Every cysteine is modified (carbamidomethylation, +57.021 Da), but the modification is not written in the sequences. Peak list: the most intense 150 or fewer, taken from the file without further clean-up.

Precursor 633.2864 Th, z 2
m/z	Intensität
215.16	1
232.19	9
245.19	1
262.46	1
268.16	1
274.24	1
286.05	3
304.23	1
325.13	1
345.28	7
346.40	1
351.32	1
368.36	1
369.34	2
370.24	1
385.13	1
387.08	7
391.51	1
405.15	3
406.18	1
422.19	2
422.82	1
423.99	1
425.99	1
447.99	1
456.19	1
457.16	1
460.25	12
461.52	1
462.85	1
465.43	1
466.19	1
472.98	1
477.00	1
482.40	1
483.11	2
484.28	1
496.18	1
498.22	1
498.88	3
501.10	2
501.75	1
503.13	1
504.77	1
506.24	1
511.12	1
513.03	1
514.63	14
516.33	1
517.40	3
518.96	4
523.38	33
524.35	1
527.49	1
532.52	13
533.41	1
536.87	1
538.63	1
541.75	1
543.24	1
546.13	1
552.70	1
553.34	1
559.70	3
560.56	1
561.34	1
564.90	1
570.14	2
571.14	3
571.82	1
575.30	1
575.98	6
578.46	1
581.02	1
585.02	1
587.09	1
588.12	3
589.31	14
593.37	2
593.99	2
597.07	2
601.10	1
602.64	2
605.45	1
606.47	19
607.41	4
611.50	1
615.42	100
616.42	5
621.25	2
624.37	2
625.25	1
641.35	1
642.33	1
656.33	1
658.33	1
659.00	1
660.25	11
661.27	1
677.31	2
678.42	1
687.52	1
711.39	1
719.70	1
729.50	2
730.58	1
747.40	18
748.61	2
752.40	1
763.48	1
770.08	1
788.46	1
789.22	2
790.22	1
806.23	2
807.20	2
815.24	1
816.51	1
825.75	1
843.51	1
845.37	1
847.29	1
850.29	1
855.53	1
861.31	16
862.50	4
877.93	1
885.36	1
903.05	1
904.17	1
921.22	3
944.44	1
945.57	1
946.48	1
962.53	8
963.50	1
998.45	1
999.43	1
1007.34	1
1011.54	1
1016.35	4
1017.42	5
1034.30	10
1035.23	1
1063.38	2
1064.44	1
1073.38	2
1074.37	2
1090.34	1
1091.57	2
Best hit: DSTTNSAEDLGR [firm]
Elemental formula: C48H80N16O24
Calculated monoisotopic mass: 1264.5531 Da
Cleavages seen: 10 of 11
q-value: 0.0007
Protein match: Mitochondrial processing peptide beta subunit, putative (Tb09.160.3110, Q38F91)
Protein's organism: Trypanosoma brucei
Measured neutral mass: 1264.558 Da
Order not fixed by the main ion series: G11-R12
Assignments:
  232.19 y2
  286.05 b3-H2O
  345.28 y3
  387.08 b4-H2O
  405.15 b4
  406.18 b4 13C
  460.25 y4
  523.38 y10-H2O++
  532.52 y10++
  575.98 y11++
  588.12 b6-H2O
  589.31 y5
  606.47 b6
  607.41 b6 13C
  660.25 y6 or b7-NH3
  677.31 b7
  678.42 b7 13C
  747.40 y7
  789.22 b8-NH3
  790.22 b8-NH3 13C
  806.23 b8
  861.31 y8
  862.50 y8 13C
  921.22 b9
  962.53 y9
  963.50 y9 13C
  1016.35 b10-H2O
  1017.42 b10-NH3
  1034.30 b10
  1035.23 b10 13C
  1073.38 b11-H2O
  1074.37 b11-H2O 13C

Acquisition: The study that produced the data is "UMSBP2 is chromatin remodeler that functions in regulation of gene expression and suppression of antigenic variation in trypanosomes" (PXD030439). The origin of the sample is Trypanosoma brucei. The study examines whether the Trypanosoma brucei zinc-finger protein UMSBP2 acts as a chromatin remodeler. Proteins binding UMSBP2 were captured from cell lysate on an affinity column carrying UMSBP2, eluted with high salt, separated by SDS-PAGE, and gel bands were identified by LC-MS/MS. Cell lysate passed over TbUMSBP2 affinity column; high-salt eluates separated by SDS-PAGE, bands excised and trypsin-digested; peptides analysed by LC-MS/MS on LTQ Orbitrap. Recorded for this sample: material: cell lysate; treatment: affinity pull-down with TbUMSBP2 bait; extract: high-salt eluate, SDS-PAGE gel band, tryptic digest. Enzyme: trypsin. The peptide ions were fragmented by CID; the mass spectrometer was LTQ Orbitrap. Fragment masses are of low resolution, good to about 0.5 m/z.